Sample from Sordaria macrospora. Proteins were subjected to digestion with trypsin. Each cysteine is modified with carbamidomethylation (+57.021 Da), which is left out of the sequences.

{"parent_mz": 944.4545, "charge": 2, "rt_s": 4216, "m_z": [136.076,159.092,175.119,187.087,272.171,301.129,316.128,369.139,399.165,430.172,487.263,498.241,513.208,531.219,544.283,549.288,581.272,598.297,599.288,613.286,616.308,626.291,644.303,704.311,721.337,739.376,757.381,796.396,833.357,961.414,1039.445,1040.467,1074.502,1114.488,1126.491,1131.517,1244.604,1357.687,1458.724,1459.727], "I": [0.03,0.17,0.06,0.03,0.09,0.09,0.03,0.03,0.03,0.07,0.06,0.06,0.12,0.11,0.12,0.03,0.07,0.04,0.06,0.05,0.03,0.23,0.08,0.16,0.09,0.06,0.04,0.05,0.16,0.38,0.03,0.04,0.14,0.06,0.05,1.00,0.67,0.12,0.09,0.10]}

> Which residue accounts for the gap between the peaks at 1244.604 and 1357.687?
The interval measures 113.083 and matches leucine or isoleucine (L/I), residue mass 113.084.

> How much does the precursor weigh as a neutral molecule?
Neutral mass: 1886.894 Da; formula: (m/z − 1.00728) × 2.

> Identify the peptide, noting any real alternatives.
GGWETILGIQECGPSQR [99%]

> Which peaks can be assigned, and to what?
175.119 y1
487.263 y4
544.283 y5
704.311 y6
833.357 y7
961.414 y8
1074.502 y9
1131.517 y10
1244.604 y11
1357.687 y12
1458.724 y13
301.129 b3
430.172 b4
531.219 b5
644.303 b6
757.381 b7
1114.488 y10-NH3
513.208 b5-H2O
626.291 b6-H2O
739.376 b7-H2O
796.396 b8-H2O
616.308 a6
316.128 WE internal
159.092 immonium W
1459.727 y13 iso1